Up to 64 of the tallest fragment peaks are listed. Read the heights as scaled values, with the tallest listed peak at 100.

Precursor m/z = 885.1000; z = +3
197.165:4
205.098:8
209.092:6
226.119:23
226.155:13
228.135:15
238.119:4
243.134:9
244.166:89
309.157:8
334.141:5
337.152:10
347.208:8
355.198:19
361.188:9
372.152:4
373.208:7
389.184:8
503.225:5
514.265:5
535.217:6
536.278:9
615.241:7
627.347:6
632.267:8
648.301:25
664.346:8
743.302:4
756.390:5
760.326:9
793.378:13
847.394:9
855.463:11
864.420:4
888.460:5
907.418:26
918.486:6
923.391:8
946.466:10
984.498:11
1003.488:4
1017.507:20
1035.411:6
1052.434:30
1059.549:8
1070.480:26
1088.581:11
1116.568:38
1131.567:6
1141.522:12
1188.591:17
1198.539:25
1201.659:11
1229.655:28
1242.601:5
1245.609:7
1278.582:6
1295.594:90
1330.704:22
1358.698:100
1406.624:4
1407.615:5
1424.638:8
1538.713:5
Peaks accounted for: 205.098 (int GF) | 226.119 (int PGA) | 226.155 (y2-H2O) | 228.135 (b3) | 243.134 (int LE) | 244.166 (y2) | 334.141 (int GFE) | 355.198 (y3-H2O) | 372.152 (int NEQ) | 373.208 (y3) | 389.184 (int PGAY) | 503.225 (int PGAYN) | 514.265 (int EVER) | 535.217 (int YNEQ) | 536.278 (y4) | 632.267 (int PGAYNE) | 648.301 (y11²⁺) | 793.378 (y6) | 888.460 (b8) | 907.418 (y7) | 1017.507 (b9) | 1070.480 (y8) | 1088.581 (a10) | 1116.568 (b10) | 1141.522 (y9) | 1198.539 (y10) | 1201.659 (a11) | 1229.655 (b11) | 1295.594 (y11) | 1330.704 (a12) | 1358.698 (b12) | 1406.624 (y12-H2O) | 1407.615 (y12-NH3) | 1424.638 (y12)
Best match: GIGFEVEREVLEPGAYNEQYEPK 0.99
Calculated mass: 2652.2708 Da; Matched intensity: 74%; Backbone bonds with an ion: 14 of 22; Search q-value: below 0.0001; Protein: Peptide ABC transporter substrate-binding protein (MLI01_09800, A0A4Y4B2U1); Protein positions: 308-330; Residues the ladder does not order: G1-G3, F4-R8, E18-Q19, P22-K23

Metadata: Sample species: Microbacterium sp. Recorded for this sample: strain: HG3. Peptides were produced with trypsin as the protease. Mass spectrometer: Q Exactive HF.